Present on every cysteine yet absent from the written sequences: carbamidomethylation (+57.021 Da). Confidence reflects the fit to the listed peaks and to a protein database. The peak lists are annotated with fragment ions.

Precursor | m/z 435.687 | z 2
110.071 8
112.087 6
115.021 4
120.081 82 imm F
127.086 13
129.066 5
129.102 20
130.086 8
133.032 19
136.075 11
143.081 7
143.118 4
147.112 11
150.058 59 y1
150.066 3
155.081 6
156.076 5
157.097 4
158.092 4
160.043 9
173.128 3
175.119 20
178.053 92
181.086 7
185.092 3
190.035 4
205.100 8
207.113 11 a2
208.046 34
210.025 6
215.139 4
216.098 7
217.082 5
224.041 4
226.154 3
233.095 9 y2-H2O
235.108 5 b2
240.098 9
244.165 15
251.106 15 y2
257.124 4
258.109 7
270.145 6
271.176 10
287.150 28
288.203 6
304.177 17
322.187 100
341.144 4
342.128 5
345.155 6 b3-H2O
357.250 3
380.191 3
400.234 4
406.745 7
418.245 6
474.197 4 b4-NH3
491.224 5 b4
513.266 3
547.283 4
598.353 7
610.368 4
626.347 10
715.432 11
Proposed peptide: FSQQETM (95%)
Chemical formula: C36H55N9O14S | Share of listed intensity explained: 24% | Bonds covered: 4 of 6 | Measured neutral mass: 869.359 Da | Specificity: one end was not made by the enzyme

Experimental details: Alkaline extraction (pH 12.5), acid precipitation (pH 4.5), resolubilization at pH 7.2, 3 kDa ultrafiltration; DTT/IAA, S-trap trypsin digestion; nanoLC C18 100-min gradient, Orbitrap Exploris 480 DDA. Sample conditions: organism: Brassica napus; material: rapeseed protein isolate; extract: alkaline extraction, acid precipitation, soluble at pH 7.2, ultrafiltration 3 kDa. The enzyme used for digestion was trypsin. The instrument in this experiment was Orbitrap Exploris 480; ions were fragmented by HCD.